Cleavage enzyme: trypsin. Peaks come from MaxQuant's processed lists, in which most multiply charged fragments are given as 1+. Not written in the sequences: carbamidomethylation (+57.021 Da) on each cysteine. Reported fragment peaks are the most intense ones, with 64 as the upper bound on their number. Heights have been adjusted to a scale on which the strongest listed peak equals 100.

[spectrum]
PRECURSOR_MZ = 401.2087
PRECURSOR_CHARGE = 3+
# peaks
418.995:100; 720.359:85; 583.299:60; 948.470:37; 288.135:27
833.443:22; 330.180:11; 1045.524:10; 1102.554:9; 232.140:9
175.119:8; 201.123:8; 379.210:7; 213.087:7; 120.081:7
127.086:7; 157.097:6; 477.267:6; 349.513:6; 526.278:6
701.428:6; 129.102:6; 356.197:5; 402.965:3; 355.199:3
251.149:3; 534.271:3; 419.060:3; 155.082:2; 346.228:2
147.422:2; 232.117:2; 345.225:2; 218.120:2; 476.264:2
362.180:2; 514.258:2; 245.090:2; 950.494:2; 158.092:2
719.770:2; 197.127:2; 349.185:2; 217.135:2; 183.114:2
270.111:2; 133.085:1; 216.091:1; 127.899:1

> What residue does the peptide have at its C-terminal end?
Arginine, written R.

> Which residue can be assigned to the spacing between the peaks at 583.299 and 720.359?
The distance between the peaks is 137.060, which fits the residue mass of histidine (H), 137.059.

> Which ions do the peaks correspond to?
{"175.119": "y1", "232.140": "y2", "379.210": "y3", "526.278": "y4", "583.299": "y5", "720.359": "y6", "833.443": "y7", "948.470": "y8", "1045.524": "y9", "1102.554": "y10", "157.097": "b2", "514.258": "b10^2", "158.092": "y1-NH3", "362.180": "y3-NH3", "129.102": "a2", "127.086": "internal GP-CO", "155.082": "internal GP", "213.087": "internal PN(+0.98)", "251.149": "internal LH", "270.111": "internal GPN(+0.98)", "120.081": "imm. F"}

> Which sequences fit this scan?
VGPN(+0.98)LHGFFGR
ID confidence: confident, 99%
Other possibilities: -

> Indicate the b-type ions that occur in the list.
b2 and b10.